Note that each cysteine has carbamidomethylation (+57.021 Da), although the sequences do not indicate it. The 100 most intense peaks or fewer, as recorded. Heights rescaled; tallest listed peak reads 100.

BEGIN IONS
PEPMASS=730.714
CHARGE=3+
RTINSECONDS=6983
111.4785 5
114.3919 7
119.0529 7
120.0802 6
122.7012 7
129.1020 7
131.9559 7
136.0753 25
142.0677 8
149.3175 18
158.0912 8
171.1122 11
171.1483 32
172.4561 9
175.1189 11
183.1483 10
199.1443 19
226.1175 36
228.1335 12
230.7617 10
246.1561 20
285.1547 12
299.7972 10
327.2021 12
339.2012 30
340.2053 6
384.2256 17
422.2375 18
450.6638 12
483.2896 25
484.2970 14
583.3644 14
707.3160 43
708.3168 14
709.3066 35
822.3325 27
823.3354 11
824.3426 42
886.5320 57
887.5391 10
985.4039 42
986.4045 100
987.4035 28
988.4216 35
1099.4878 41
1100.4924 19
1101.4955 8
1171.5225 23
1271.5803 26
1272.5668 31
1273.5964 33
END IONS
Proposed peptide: VVAGVGVPQITAIYDCATEAR
Confidence: strong
Calculated mass: 2189.1151 Da | Explained intensity: 30% | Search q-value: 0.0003 | Organism: Staphylococcus aureus | Observed mass: 2189.120 Da | Order taken from the database: A3-G4, V5-G6, V7-I13, Y14-D15, C16-E19
Assigned peaks: 136.0753 is imm Y | 158.0912 is y1-17 | 171.1483 is a2 | 175.1189 is y1 | 199.1443 is b2 | 228.1335 is VAG internal | 246.1561 is y2 | 285.1547 is AGVG internal | 327.2021 is b4 | 339.2012 is PQI internal | 340.2053 is PQI internal isotope | 483.2896 is b6 | 484.2970 is b6 isotope | 707.3160 is y6 | 708.3168 is y6 isotope | 985.4039 is y8

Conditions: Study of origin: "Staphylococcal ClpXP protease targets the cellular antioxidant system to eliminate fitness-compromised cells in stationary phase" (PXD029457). Source species: Staphylococcus aureus. The sample was digested using trypsin. Spectra were acquired on Orbitrap Fusion Lumos.